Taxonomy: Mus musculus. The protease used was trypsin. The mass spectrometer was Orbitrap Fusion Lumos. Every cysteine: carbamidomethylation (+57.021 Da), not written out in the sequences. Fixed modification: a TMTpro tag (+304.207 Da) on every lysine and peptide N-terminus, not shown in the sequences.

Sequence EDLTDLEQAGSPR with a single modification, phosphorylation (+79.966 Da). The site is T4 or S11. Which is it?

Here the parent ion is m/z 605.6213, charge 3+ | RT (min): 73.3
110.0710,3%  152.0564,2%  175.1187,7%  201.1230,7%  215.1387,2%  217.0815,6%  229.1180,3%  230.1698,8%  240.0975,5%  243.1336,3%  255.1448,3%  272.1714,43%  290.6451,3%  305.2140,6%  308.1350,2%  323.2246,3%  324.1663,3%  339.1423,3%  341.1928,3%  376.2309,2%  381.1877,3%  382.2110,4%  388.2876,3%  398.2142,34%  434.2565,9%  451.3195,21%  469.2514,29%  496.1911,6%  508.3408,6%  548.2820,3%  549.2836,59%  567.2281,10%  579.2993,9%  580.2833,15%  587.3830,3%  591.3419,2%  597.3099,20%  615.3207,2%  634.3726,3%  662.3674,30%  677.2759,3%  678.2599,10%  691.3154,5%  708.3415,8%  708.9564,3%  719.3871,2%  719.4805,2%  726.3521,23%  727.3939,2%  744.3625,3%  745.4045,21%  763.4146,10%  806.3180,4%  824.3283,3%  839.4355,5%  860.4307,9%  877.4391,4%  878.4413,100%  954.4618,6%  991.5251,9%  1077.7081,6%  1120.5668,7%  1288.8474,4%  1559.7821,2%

Site = S11; peptide = EDLTDLEQAGS[+79.9663]PR. There is a fit between y5 at 567.2281, b4 at 763.4146 and b5 at 878.4413 and S11, and none between y5 at 567.2281, b4 at 763.4146 and b5 at 878.4413 and T4.

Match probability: 99%
Assignments:
* 175.1187 = y1 +R
* 272.1714 = y2 +P
* 496.1911 = y4 +GS[+79.9663]
* 567.2281 = y5 +A
* 824.3283 = y7 +EQ
* 434.2565 = b1 +E
* 549.2836 = b2 +D
* 662.3674 = b3 +L
* 763.4146 = b4 +T
* 878.4413 = b5 +D
* 991.5251 = b6 +L
* 1120.5668 = b7 +E
* 255.1448 = y2-NH3
* 341.1928 = y3-H3PO4
* 398.2142 = y4-H3PO4
* 469.2514 = y5-H3PO4
* 597.3099 = y6-H3PO4
* 677.2759 = y6-H2O
* 678.2599 = y6-NH3
* 339.1423 = y6-H2O++
* 726.3521 = y7-H3PO4
* 806.3180 = y7-H2O
* 839.4355 = y8-H3PO4
* 954.4618 = y9-H3PO4
* 745.4045 = b4-H2O
* 860.4307 = b5-H2O
* 634.3726 = a3
* 201.1230 = internal DL-CO
* 215.1387 = internal LT
* 217.0815 = internal TD
* 229.1180 = internal DL
* 243.1336 = internal LE
* 305.2140 = tag ion